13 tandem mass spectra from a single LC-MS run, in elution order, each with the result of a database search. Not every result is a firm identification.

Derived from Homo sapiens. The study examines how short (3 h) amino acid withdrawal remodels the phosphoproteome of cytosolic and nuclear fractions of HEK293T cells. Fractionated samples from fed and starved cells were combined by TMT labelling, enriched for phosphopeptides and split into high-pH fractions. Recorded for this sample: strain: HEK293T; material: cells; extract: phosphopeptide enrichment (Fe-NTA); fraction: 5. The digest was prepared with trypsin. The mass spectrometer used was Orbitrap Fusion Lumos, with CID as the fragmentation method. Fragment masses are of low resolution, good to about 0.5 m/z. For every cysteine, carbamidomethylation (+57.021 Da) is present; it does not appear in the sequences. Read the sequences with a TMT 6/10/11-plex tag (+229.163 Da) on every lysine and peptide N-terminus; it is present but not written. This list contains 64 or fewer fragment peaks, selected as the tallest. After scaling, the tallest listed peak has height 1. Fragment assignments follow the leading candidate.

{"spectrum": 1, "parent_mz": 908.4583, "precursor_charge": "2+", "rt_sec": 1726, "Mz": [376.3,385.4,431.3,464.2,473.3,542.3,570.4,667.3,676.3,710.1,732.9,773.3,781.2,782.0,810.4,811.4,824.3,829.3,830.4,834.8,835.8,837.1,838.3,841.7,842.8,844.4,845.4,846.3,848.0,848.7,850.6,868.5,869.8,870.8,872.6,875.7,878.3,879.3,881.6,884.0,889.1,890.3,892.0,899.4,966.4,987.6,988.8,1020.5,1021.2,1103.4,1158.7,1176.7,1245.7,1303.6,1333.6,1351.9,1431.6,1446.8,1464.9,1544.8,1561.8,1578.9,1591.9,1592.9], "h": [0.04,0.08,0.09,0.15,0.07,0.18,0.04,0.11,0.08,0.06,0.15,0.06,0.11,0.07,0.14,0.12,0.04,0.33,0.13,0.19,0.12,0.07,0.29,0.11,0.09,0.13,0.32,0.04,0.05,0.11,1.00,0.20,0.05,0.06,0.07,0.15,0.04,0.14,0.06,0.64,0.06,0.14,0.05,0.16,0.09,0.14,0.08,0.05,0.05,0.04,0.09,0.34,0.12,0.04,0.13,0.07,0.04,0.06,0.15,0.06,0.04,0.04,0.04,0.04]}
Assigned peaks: y3 (385.4), y7 (829.3), y8 (966.4), y10 (1176.7), b2 (473.3), b5 (850.6), b6 (987.6), b10 (1431.6), b11 (1544.8), y10-H2O (1158.7), y11-H3PO4 (1245.7), b3-H3PO4 (542.3), b10-H3PO4 (1333.6), b11-H3PO4 (1446.8), prec-H2O++ (899.4), y7 isotope (830.4)
Leading candidate: SRS[Phospho]PLHPMSEIPR (99%)
Elemental formula: C72[13C]4H128N22[15N]O24PS
Mass error: -2.5 ppm
Share of listed intensity explained: 37%
Cleavages seen: 6 of 12
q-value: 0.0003

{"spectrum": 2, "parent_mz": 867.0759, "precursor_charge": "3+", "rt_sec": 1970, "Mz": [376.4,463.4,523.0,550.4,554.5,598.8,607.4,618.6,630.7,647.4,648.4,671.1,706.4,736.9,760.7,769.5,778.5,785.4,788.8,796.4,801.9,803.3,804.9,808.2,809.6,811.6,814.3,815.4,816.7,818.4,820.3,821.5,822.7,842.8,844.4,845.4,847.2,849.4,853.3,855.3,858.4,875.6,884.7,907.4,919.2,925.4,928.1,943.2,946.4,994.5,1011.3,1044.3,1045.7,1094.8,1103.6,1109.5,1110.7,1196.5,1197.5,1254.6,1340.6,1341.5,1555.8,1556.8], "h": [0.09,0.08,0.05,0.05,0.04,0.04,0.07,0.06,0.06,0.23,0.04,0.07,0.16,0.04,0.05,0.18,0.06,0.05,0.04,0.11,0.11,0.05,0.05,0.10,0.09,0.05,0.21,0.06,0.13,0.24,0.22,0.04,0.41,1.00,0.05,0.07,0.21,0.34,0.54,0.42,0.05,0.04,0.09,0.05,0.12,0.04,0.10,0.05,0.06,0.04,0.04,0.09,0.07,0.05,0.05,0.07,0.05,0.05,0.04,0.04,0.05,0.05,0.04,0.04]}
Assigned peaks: y1 (376.4), y2 (463.4), y3 (550.4), y4 (647.4), y5 (814.3), y6 (943.2), y7 (1044.3), y14++ (847.2), b3 (607.4), b4 (706.4), b5 (820.3), b6 (907.4), b7 (994.5), b8 (1109.5), b9 (1196.5), b11 (1340.6), b11++ (671.1), b13 (1555.8), b13++ (778.5), y5-H2O (796.4), y6-H3PO4 (845.4), y6-H2O (925.4), y7-H3PO4 (946.4), b13-H2O++ (769.5), b16-H3PO4++ (928.1), y4 isotope (648.4), y5 isotope (815.4), b5 isotope (821.5), b11 isotope (1341.5), b13 isotope (1556.8)
Leading candidate: TYLVNSSDSGSSQTES[Phospho]PSSK (99%)
Elemental formula: C99[13C]8H174N25[15N]2O45P
Mass error: -1.7 ppm
Share of listed intensity explained: 36%
Cleavages seen: 15 of 19
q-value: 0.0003

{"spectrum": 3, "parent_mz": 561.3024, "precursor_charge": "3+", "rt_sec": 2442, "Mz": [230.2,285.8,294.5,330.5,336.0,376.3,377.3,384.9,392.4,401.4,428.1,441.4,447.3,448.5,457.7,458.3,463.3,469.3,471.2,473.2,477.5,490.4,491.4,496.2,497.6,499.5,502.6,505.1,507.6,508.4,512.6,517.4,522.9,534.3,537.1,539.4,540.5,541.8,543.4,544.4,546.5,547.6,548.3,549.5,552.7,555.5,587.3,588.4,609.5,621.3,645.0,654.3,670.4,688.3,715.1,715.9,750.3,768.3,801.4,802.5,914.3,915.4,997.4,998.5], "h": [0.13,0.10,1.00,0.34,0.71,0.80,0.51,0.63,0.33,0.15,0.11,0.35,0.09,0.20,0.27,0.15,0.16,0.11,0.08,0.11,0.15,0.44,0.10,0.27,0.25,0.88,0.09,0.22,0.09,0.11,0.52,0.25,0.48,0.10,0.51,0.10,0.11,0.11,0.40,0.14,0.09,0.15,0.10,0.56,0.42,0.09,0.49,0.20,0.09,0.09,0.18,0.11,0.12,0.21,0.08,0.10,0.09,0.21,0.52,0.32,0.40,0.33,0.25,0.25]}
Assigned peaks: y1 (376.3), y2 (490.4), y3 (587.3), y4 (768.3), y4++ (384.9), y5++ (441.4), y6++ (497.6), b5 (688.3), b6 (801.4), b6++ (401.4), b7 (914.3), b7++ (457.7), y2-NH3 (473.2), y4-H3PO4 (670.4), y4-H2O (750.3), y7-H3PO4++ (477.5), b8-H3PO4 (997.4), b8-H3PO4++ (499.5), b8-H2O++ (539.4), b6-H2O++ or y5-H3PO4++ (392.4), prec-H2O+++ (555.5), y2 isotope (491.4), y3 isotope (588.4), b6 isotope (802.5)
Leading candidate: GNETGLIT[Phospho]PNK (95%)
Elemental formula: C64[13C]8H123N16[15N]2O25P
Mass error: +0.0 ppm
Share of listed intensity explained: 44%
Cleavages seen: 6 of 10
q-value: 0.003

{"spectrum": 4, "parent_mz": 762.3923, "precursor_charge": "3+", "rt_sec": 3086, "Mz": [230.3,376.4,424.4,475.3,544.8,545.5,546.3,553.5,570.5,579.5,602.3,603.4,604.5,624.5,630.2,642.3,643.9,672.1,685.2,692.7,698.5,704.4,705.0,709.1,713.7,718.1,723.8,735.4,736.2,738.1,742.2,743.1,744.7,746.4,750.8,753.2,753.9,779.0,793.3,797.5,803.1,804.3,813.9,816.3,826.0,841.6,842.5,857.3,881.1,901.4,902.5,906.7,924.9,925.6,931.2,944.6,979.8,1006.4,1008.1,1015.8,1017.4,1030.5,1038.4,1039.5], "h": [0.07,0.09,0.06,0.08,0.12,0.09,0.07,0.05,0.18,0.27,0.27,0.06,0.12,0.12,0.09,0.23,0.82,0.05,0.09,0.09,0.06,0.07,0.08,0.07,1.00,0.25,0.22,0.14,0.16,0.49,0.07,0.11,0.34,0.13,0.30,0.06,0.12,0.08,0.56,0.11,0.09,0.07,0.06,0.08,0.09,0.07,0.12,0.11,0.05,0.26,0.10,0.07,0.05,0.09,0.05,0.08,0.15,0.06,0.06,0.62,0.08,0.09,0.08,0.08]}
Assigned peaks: y1 (376.4), y2 (475.3), y3 (604.5), y6 (901.4), y7 (1030.5), y10++ (842.5), b3 (602.3), b5++ (544.8), b10++ (841.6), y10-H3PO4++ (793.3), b6-H3PO4++ (579.5), b7-H3PO4++ (643.9), b11-H3PO4++ (857.3), b12-H3PO4++ (906.7), b7++ or b8-H3PO4++ (692.7), b3 isotope (603.4), y6 isotope (902.5)
Leading candidate: AWDKES[Phospho]EPAEEVK (99%)
Elemental formula: C90[13C]12H161N19[15N]3O34P
Mass error: -2.0 ppm
Share of listed intensity explained: 33%
Cleavages seen: 7 of 12
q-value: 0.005

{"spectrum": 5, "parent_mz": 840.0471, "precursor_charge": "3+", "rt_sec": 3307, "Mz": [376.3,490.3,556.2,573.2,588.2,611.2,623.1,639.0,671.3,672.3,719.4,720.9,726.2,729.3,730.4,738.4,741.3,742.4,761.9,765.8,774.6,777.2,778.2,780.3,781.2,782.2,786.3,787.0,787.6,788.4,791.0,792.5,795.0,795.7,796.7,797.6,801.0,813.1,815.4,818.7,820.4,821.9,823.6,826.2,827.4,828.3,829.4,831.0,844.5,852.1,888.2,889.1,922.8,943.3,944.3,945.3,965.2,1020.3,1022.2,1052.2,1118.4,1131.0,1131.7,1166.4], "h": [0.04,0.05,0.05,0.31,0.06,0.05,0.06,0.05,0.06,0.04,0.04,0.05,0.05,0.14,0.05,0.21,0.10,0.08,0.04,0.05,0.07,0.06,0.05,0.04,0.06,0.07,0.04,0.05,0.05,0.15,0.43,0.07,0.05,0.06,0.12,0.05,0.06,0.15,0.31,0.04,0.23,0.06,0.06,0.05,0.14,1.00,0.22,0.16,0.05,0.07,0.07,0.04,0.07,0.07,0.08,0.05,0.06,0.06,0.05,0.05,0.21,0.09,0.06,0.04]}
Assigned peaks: y5 (573.2), y7 (741.3), y10 (1052.2), y11 (1166.4), b2 (490.3), b5 (729.3), b6 (828.3), b14-H2O++ (796.7), b5 isotope (730.4), b6 isotope (829.4)
Leading candidate: MEPAAVPPQAMNSGS[Phospho]PAPQSNQ (90%)
Elemental formula: C99[13C]4H166N28[15N]O38PS2
Mass error: -1.5 ppm
Share of listed intensity explained: 32%
Cleavages seen: 7 of 21

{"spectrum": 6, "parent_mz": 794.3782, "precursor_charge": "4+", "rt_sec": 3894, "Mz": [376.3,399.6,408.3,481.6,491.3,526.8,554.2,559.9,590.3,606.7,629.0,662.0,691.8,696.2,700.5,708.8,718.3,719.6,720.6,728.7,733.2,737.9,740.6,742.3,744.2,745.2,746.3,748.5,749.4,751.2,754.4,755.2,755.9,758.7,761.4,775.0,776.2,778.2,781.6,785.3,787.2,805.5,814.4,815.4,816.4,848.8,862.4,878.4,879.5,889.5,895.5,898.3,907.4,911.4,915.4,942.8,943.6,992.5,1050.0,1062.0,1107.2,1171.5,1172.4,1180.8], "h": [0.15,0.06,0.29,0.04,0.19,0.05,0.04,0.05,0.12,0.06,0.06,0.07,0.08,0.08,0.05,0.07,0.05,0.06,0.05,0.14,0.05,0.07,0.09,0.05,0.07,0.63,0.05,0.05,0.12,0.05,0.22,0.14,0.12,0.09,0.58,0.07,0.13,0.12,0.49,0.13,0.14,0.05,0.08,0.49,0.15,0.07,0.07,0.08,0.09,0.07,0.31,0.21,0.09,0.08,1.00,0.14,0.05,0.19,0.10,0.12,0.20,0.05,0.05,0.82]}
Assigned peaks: y1 (376.3), y2 (491.3), y3 (590.3), y5 (815.4), y5++ (408.3), b10++ (691.8), b13++ (814.4), b15++ (907.4), b16++ (942.8), b17++ (992.5), b18++ (1050.0), b19++ (1107.2), b20++ (1180.8), y4-H2O (700.5), y5 isotope (816.4)
Leading candidate: SSAEDRS[Phospho]PENTGSSVAVDNFPQVDK (80%); SS[Phospho]AEDRSPENTGSSVAVDNFPQVDK (5%)
Positional isomers that this scan does not fully resolve.

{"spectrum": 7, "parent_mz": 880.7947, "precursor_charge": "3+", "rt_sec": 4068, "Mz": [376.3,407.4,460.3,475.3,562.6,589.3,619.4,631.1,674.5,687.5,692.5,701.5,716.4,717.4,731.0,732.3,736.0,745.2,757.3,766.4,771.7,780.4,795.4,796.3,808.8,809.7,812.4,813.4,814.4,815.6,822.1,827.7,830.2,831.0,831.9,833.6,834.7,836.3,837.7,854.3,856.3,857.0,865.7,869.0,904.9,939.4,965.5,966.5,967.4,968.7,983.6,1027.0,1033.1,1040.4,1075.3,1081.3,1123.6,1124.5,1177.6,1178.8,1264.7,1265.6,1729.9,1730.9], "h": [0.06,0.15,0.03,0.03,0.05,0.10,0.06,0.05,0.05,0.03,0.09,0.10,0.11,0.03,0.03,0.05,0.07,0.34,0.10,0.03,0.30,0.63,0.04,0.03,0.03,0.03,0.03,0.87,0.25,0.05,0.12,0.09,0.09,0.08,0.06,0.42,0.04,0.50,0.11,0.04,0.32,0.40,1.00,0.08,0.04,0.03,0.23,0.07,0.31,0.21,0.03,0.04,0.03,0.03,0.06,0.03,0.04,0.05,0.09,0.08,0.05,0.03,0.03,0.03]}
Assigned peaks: y1 (376.3), y2 (475.3), y4 (619.4), y5 (716.4), y6 (813.4), y6++ (407.4), y12++ (732.3), y14++ (837.7), y18++ (1027.0), b2 (460.3), b3 (589.3), b5 (757.3), b6 (854.3), b7 (967.4), b9 (1177.6), b10 (1264.7), b11++ (701.5), b12++ (745.2), b13++ (780.4), y6-H2O (795.4), y8-H3PO4 (983.6), b6-H2O (836.3), b11-H2O++ (692.5), b13-H2O++ (771.7), b14-H2O++ (822.1), b15-H3PO4 (1729.9), b15-H3PO4++ (865.7), y5 isotope (717.4), y6 isotope (814.4), b9 isotope (1178.8), b10 isotope (1265.6), b15-H3PO4 isotope (1730.9)
Leading candidate: TEEPAPIPISHSATS[Phospho]PPGSVK (90%); TEEPAPIPISHSAT[Phospho]SPPGSVK (5%)
Positional isomers that this scan does not fully resolve.
Elemental formula: C108[13C]8H189N26[15N]2O39P
Mass error: +0.4 ppm
Share of listed intensity explained: 67%
Cleavages seen: 15 of 20

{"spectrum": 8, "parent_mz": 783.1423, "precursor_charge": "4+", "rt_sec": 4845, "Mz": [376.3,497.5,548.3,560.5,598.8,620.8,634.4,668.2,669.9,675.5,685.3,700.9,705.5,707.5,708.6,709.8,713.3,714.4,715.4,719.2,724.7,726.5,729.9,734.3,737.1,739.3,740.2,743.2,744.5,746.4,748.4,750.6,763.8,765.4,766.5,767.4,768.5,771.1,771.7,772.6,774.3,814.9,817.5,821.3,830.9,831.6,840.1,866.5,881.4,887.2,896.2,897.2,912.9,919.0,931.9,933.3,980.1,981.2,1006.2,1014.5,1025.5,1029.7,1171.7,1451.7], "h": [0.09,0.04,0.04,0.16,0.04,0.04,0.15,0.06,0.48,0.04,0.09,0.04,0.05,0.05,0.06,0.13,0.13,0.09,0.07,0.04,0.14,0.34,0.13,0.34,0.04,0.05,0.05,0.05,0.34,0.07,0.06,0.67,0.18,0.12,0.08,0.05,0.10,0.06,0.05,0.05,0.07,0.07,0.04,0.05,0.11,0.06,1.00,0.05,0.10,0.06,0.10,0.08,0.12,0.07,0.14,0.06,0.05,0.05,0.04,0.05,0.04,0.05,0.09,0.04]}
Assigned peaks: y1 (376.3), y5 (746.4), y13++ (840.1), y13+++ (560.5), y15++ (931.9), y19+++ (750.6), b4 (685.3), b6 (881.4), b10++ (634.4), b11++ (669.9), b12 (1451.7), b12++ (726.5), b4-NH3 (668.2), b5-NH3 (765.4)
Leading candidate: NSSS[Phospho]PVSLDAALPESSNVYRDPSAK (45%); NSS[Phospho]SPVSLDAALPESSNVYRDPSAK (20%); NS[Phospho]SSPVSLDAALPESSNVYRDPSAK (20%)
Positional isomers that this scan does not fully resolve.

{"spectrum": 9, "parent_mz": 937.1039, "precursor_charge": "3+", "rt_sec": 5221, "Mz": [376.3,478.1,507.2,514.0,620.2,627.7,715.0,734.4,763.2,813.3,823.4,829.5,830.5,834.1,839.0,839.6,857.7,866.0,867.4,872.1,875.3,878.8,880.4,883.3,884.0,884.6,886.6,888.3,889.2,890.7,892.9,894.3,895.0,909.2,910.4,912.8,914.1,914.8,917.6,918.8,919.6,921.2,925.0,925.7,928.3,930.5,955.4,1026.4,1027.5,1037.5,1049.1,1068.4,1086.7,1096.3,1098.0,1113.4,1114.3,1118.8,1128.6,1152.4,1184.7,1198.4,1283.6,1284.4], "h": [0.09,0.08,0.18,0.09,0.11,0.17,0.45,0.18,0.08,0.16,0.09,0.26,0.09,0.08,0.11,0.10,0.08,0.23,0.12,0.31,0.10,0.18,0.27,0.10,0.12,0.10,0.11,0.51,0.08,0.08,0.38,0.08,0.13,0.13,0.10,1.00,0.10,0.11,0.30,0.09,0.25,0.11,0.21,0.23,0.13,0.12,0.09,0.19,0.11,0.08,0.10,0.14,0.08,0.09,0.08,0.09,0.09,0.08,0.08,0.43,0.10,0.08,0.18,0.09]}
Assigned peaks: y5 (507.2), y6 (620.2), y7 (734.4), y9 (930.5), y13++ (715.0), y16++ (892.9), b6 (884.6), b19++ (1152.4), b6-NH3 (867.4), b11-H3PO4 (1283.6), b11-H3PO4 isotope (1284.4)
Leading candidate: INENIAAASST[Phospho]PFSS[Phospho]PVNLSTSGR (40%); INENIAAASS[Phospho]TPFSS[Phospho]PVNLSTSGR (25%); INENIAAAS[Phospho]STPFSS[Phospho]PVNLSTSGR (10%); INENIAAASST[Phospho]PFS[Phospho]SPVNLSTSGR (5%)
Positional isomers that this scan does not fully resolve.

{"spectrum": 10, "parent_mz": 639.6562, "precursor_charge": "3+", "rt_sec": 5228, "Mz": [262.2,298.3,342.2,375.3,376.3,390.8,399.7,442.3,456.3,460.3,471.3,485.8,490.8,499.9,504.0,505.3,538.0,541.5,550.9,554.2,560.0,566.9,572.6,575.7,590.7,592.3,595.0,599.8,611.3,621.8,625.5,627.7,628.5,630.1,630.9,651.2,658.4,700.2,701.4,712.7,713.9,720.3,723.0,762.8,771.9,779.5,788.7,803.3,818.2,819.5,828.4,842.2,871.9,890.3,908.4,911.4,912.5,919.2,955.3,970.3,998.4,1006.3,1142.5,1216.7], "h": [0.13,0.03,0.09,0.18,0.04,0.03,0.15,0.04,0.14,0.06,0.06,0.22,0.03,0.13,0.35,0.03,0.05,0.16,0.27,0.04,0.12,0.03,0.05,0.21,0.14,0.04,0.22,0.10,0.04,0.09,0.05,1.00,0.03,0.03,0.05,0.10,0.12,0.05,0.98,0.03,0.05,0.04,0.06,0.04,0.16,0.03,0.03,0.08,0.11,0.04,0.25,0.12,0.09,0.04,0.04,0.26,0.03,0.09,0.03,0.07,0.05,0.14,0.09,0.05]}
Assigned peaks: y2 (262.2), y3 (375.3), y5 (651.2), y6 (818.2), y7 (919.2), y7++ (460.3), y8 (1006.3), b2 (471.3), b4 (701.4), b5++ (399.7), b6 (911.4), b6++ (456.3), b7 (998.4), b7++ (499.9), b11++ (771.9), b12++ (828.4), b13++ (871.9), y6-H3PO4 (720.3), y8-H3PO4 (908.4), y10-H2O++ (599.8), b3-H2O (554.2), b7-H2O++ (490.8), b10-H3PO4++ (658.4), b11-H3PO4++ (723.0), b11-H2O++ (762.8), b12-H2O++ (819.5), y4 or y8++ (504.0), y10-H3PO4++ or y9++ (560.0), y3 isotope (376.3), b6 isotope (912.5)
Leading candidate: LQTEPLSTS[Phospho]FEISR (85%); LQTEPLST[Phospho]SFEISR (10%)
Positional isomers that this scan does not fully resolve.
Elemental formula: C78[13C]4H135N19[15N]O30P
Mass error: -1.4 ppm
Share of listed intensity explained: 53%
Cleavages seen: 10 of 13
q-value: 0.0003

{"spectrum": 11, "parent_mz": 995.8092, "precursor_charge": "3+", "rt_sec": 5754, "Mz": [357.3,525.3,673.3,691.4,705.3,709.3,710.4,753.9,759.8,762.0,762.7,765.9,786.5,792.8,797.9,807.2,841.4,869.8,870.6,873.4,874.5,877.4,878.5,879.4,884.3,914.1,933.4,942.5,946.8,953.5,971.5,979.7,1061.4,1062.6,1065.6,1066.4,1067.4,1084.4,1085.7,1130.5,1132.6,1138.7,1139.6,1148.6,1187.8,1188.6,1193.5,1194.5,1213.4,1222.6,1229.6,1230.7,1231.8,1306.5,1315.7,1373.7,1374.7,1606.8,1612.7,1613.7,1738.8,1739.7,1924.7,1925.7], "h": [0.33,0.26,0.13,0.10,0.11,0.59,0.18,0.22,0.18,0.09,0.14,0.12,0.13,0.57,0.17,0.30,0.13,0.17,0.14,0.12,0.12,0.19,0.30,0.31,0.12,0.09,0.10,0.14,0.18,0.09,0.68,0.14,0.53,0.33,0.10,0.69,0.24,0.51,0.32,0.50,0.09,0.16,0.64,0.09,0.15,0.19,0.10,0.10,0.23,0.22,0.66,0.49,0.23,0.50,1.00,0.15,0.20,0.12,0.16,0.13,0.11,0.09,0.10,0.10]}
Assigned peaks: y4 (357.3), y6 (525.3), y8 (709.3), y10 (877.4), y12 (1061.4), y13 (1132.6), y14 (1229.6), y16 (1373.7), b6 (884.3), b7 (971.5), b8 (1084.4), b13 (1612.7), b17 (1924.7), b22++ (1187.8), y8-H2O (691.4), b7-H3PO4 (873.4), b8-H2O (1066.4), b15-H2O (1738.8), b15-H2O++ (869.8), b16-H3PO4++ (878.5), b17-H3PO4++ (914.1), b22-H3PO4++ (1138.7), b14-H3PO4++ or b6-H3PO4 (786.5), y8 isotope (710.4), y12 isotope (1062.6), b8-H2O isotope (1067.4), y14 isotope (1230.7), b13 isotope (1613.7), b15-H2O isotope (1739.7), b17 isotope (1925.7)
Leading candidate: STS[Phospho]PSDSLPCSLAGSPAPSPAPSPAPAGL (55%); S[Phospho]TSPSDSLPCSLAGSPAPSPAPSPAPAGL (15%); STSPS[Phospho]DSLPCSLAGSPAPSPAPSPAPAGL (10%); ST[Phospho]SPSDSLPCSLAGSPAPSPAPSPAPAGL (5%)
Positional isomers that this scan does not fully resolve.

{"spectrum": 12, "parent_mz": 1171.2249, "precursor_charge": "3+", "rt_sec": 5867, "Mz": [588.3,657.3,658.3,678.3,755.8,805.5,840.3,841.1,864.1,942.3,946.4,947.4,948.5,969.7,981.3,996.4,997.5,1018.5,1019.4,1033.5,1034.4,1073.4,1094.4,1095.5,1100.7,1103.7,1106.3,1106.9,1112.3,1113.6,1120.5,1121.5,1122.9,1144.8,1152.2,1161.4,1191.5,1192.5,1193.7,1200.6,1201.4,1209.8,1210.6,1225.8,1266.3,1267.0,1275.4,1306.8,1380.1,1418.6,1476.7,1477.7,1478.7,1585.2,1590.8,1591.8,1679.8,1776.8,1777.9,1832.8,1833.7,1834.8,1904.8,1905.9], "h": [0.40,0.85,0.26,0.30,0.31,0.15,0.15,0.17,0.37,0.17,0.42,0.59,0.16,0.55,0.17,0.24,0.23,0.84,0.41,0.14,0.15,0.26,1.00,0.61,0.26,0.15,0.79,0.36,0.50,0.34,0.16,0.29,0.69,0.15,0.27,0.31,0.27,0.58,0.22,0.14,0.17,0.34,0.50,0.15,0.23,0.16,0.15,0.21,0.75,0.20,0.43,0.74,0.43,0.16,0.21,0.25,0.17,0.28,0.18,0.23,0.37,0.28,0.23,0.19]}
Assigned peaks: y6 (678.3), y9 (946.4), y10 (1033.5), y11 (1120.5), y12 (1191.5), y15 (1476.7), y16 (1591.8), y24++ (1201.4), b3 (588.3), b17++ (1018.5), b19++ (1103.7), b20++ (1161.4), y25-H3PO4++ (1200.6), b4-H2O (657.3), b7-H2O (996.4), b17-H3PO4++ (969.7), b20-H3PO4++ (1112.3), y24-H3PO4++ or b20-H2O++ (1152.2), b4-H2O isotope (658.3)
Leading candidate: RSDSPEIPFQAAAGPS[Phospho]DGLDASSPGNSFVGLR (85%)
Elemental formula: C145[13C]4H233N41[15N]O54P
Mass error: -2.6 ppm
Share of listed intensity explained: 31%
Cleavages seen: 10 of 31

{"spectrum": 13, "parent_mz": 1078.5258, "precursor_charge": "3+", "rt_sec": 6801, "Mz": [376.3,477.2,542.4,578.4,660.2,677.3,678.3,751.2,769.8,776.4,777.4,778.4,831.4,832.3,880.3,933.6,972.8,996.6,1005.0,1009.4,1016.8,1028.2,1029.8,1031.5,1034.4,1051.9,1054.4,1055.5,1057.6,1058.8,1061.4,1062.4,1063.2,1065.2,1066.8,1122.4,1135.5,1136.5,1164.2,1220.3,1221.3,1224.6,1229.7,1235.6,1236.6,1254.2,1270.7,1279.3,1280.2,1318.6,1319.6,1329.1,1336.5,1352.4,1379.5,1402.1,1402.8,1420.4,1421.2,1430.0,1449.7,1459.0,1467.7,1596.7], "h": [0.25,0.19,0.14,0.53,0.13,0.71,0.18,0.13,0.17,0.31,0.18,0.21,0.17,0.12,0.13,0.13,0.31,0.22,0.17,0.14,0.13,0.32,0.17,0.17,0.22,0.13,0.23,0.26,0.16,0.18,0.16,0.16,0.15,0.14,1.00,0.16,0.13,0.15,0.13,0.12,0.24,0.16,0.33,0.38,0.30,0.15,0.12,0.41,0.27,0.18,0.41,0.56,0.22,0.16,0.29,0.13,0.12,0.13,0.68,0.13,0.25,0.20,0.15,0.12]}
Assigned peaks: y1 (376.3), y2 (477.2), y3 (578.4), y4 (677.3), y5 (776.4), y8 (1135.5), b5 (751.2), b6 (880.3), b7 (1009.4), b8 (1122.4), b9 (1235.6), b11 (1467.7), b12 (1596.7), b20++ (1229.7), b21++ (1279.3), b22++ (1329.1), b23++ (1379.5), b24++ (1430.0), b19-H2O++ (1164.2), b10-H2O or y10-H2O (1318.6), b22-H2O++ or y10-NH3 (1319.6), b10 or y10 (1336.5), y4 isotope (678.3), y5 isotope (777.4), b9 isotope (1236.6)
Leading candidate: ASS[Phospho]PVEELLTMEDEGNSDMLVVTTK (80%); AS[Phospho]SPVEELLTMEDEGNSDMLVVTTK (20%)
Positional isomers that this scan does not fully resolve.